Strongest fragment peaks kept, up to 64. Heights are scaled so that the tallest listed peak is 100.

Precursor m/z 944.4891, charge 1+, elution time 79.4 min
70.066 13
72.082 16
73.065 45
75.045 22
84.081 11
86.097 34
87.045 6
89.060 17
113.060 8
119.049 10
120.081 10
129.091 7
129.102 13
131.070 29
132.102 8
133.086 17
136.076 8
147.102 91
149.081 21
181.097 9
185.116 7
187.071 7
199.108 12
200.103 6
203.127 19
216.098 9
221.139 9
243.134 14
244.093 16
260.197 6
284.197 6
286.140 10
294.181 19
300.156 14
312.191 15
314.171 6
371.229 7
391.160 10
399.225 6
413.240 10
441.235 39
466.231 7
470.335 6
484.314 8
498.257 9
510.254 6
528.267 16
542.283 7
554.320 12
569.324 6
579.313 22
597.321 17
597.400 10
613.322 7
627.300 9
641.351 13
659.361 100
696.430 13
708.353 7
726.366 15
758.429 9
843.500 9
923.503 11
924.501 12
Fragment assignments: 132.102 y1, 659.361 y6, 758.429 y7, 187.071 b2, 286.140 b3, 597.321 b6, 726.366 b7, 641.351 y6-H2O, 466.231 b5-H2O, 579.313 b6-H2O, 708.353 b7-H2O, 294.181 internal-PTI-H2O, 312.191 internal-PTI, 441.235 internal-PTIE, 528.267 internal-PTIES, 70.066 immonium P, 72.082 immonium V, 86.097 immonium L/I
Best match: GEVPTIESL
Est. probability: 90%
Chemical formula: C41H69N9O16
Calculated monoisotopic mass: 943.4862 Da
Error: -4.7 ppm
Intensity explained: 38%
Bond coverage: 5 of 8
From protein: Ras GTPase-activating-like protein IQGAP1 (IQGAP1, P46940)
Precursor neutral mass: 943.482 Da

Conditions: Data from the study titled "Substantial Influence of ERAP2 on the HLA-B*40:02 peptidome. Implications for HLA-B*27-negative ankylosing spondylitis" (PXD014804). The biological source of the sample is Homo sapiens. Sample conditions: strain: HMy2.C1R transfected with HLA-B*40:02; material: B lymphoblastoid cells; extract: HLA class I-bound peptides (W6/32 immunoaffinity, acid elution). The spectra come from peptides that were not subjected to protease digestion. Note that the data were acquired on Q Exactive with HCD fragmentation.